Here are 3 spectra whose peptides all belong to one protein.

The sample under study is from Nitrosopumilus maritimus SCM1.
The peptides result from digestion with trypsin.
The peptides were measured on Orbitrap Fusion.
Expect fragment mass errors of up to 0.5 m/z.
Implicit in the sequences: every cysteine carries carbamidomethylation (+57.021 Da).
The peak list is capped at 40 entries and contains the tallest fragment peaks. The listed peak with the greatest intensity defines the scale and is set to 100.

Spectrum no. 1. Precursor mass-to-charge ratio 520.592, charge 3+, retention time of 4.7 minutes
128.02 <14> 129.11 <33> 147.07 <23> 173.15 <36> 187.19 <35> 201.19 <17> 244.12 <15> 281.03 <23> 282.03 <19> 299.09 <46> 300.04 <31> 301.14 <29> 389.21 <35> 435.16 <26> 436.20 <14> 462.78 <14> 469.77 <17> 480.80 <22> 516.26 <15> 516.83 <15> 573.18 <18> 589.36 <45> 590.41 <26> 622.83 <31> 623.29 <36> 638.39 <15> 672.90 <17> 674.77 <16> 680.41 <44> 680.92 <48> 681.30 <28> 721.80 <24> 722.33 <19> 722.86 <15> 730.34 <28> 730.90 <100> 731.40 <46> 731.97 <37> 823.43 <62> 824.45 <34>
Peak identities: 147.07: y1, 589.36: y6, 823.43: y8, 480.80: y9²⁺, 516.26: y10²⁺, 573.18: y11²⁺, 623.29: y12²⁺, 680.41: y13²⁺, 730.90: y14²⁺, 201.19: b2, 129.11: y1-H2O, 173.15: a2, 824.45: y8 iso1
Proposed peptide: VTDVNAHPHPSNSGK (very strong, 99%)

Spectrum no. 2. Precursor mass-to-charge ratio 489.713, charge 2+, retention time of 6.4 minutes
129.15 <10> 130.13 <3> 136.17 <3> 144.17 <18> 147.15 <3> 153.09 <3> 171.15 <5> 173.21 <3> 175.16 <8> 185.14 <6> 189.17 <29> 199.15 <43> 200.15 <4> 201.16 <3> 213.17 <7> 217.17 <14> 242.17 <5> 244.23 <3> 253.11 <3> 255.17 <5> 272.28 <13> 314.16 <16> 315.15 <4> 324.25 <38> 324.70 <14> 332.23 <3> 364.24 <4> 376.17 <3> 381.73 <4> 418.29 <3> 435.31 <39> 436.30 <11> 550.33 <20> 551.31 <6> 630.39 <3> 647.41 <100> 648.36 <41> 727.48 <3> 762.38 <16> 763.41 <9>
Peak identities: 175.16: y1, 272.28: y2, 435.31: y3, 550.33: y4, 647.41: y5, 324.25: y5²⁺, 762.38: y6, 381.73: y6²⁺, 217.17: b2, 332.23: b3, 255.17: y2-NH3, 418.29: y3-NH3, 630.39: y5-NH3, 199.15: b2-H2O, 314.16: b3-H2O, 189.17: a2, 136.17: Y immonium, 436.30: y3 iso1, 551.31: y4 iso1, 648.36: y5 iso1, 763.41: y6 iso1
Proposed peptide: DTDPDYPR (very strong, 99%)

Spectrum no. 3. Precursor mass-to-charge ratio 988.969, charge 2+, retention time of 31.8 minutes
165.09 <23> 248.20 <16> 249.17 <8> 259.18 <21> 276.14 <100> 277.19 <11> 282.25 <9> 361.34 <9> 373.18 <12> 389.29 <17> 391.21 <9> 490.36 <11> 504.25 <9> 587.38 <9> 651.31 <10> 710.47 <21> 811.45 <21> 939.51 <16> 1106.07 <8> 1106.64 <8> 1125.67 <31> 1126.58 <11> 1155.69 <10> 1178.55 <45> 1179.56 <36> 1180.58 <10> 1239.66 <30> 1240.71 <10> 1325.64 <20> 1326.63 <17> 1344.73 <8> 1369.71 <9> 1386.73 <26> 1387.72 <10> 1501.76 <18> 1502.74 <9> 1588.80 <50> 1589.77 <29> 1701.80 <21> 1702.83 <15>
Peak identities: 490.36: y4, 710.47: y6, 811.45: y7, 939.51: y8, 1125.67: y10, 1239.66: y11, 1386.73: y12, 1501.76: y13, 1588.80: y14, 1701.80: y15, 276.14: b2, 389.29: b3, 1369.71: y12-NH3, 259.18: b2-NH3, 248.20: y2 or a2, 361.34: y3 or a3, 1126.58: y10 iso1, 1240.71: y11 iso1, 1387.72: y12 iso1, 1502.74: y13 iso1, 1589.77: y14 iso1, 1702.83: y15 iso1
Proposed peptide: FQISDFNGEQTGYEITK (very strong, 99%)

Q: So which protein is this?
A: Glutamine--fructose-6-phosphate aminotransferase [isomerizing] (Nmar_0323, A9A435).

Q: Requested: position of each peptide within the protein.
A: VTDVNAHPHPSNSGK (80-94), FQISDFNGEQTGYEITK (219-235), DTDPDYPR (570-577).

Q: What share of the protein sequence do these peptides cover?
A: 40 of 586 residues (7%).